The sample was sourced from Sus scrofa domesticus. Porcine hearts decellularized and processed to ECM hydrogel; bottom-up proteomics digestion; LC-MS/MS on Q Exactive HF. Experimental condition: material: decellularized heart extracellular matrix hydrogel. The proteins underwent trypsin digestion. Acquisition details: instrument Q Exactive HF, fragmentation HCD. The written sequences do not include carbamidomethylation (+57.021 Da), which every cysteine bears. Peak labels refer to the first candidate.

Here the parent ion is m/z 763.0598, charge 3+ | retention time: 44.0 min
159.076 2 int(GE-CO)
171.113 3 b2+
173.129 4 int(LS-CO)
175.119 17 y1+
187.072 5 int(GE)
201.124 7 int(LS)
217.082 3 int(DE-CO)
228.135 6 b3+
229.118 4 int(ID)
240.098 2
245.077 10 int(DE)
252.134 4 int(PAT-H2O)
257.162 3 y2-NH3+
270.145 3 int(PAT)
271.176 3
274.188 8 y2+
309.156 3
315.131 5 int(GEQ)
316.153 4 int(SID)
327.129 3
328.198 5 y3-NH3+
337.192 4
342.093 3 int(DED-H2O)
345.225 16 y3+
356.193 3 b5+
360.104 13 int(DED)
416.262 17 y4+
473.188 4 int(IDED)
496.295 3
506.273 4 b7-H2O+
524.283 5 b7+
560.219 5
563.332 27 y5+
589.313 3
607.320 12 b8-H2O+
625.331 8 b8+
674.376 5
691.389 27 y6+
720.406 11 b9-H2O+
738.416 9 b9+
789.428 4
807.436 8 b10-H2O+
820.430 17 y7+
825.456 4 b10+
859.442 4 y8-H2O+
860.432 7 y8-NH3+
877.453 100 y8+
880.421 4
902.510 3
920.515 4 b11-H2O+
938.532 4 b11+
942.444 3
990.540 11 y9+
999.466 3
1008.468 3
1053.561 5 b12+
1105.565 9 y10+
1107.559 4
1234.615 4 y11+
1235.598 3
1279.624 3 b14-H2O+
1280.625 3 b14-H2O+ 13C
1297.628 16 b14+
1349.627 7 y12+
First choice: LGGAGPATLSIDEDIGEQFAAVR (very strong, 99%)
Modified residues: none
Chemical formula: C99H159N27O35
Monoisotopic mass: 2286.1492 Da
Precursor error: +3.7 ppm
Cleavages seen: 19 of 22
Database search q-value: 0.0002